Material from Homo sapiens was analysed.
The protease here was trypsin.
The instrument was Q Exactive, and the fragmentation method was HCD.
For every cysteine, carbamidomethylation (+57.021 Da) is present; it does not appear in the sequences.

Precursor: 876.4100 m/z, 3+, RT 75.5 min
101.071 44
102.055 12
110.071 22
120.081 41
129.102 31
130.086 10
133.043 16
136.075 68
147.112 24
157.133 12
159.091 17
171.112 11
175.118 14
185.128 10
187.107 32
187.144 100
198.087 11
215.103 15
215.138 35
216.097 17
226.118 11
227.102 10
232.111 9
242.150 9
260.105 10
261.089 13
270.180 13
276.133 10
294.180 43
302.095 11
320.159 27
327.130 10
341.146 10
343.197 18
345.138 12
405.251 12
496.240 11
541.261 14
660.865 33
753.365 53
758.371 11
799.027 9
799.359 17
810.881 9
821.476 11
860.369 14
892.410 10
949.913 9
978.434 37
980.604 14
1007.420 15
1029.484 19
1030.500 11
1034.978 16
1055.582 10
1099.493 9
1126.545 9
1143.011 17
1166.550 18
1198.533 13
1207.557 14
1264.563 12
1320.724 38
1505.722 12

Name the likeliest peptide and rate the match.
1) TIQSELGDYDPELHGVDYVSDFK	high, 99%

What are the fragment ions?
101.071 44 imm. Q
102.055 12 imm. E
110.071 22 imm. H
120.081 41 imm. F
129.102 31 y1-H2O
130.086 10 y1-NH3
133.043 16 ?
136.075 68 imm. Y
147.112 24 y1
157.133 12 ?
159.091 17 ?
171.112 11 int. LG
175.118 14 ?
185.128 10 ?
187.107 32 int. VS
187.144 100 a2
198.087 11 int. QS-H2O
215.103 15 int. VD
215.138 35 b2
216.097 17 int. QS
226.118 11 ?
227.102 10 int. PE
232.111 9 ?
242.150 9 int. IQ
260.105 10 ?
261.089 13 ?
270.180 13 ?
276.133 10 ?
294.180 43 y2
302.095 11 ?
320.159 27 ?
327.130 10 int. QSE-H2O
341.146 10 ?
343.197 18 b3
345.138 12 int. QSE
405.251 12 ?
496.240 11 y4
541.261 14 b5-H2O
660.865 33 ?
753.365 53 y13++
758.371 11 y6
799.027 9 ?
799.359 17 ?
810.881 9 y14++
821.476 11 ?
860.369 14 ?
892.410 10 y15++
949.913 9 y16++
978.434 37 y17++
980.604 14 ?
1007.420 15 ?
1029.484 19 y9
1030.500 11 ?
1034.978 16 y18++
1055.582 10 ?
1099.493 9 y19++
1126.545 9 ?
1143.011 17 y20++
1166.550 18 y10
1198.533 13 y21-NH3++
1207.557 14 ?
1264.563 12 ?
1320.724 38 ?
1505.722 12 y13

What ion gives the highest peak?
That peak, m/z 187.144, is a2: the first 2 residues (TI), charge 1+, minus CO.